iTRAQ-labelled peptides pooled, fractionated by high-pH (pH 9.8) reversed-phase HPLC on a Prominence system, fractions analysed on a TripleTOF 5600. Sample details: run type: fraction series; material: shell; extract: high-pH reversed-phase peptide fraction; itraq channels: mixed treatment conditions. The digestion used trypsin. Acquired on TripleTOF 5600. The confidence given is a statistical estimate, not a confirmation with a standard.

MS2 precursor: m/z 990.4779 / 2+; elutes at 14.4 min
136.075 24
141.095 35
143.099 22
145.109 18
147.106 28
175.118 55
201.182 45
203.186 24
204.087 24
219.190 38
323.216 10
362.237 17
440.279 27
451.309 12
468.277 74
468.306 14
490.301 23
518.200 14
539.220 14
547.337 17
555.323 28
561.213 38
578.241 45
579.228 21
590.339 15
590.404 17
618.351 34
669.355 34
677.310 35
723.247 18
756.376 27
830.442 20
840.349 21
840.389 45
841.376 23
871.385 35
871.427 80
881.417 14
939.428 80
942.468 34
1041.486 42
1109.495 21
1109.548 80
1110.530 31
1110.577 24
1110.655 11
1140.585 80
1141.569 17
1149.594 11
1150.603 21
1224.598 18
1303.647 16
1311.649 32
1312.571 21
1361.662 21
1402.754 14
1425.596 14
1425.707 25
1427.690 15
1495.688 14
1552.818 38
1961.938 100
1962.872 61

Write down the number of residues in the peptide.
It contains 15 residues.

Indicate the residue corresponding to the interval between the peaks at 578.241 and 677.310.
A difference of 99.069 is observed; it matches valine (V), residue mass 99.068.

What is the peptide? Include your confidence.
[iTRAQ8plex]-YSNSDAVVYVGC[Carbamidomethyl]GER
Confidence: secure, 99%

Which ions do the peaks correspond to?
175.118: y1, 578.241: y5, 677.310: y6, 939.428: y8, 1109.548: y10, 468.277: b1, 669.355: b3, 756.376: b4, 871.427: b5, 1140.585: b8, 1303.647: b9, 561.213: y5-17, 440.279: a1, 136.075: Imm-Y

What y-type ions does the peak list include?
y1, y5, y6, y8 and y10.

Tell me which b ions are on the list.
b1, b3, b4, b5, b8 and b9.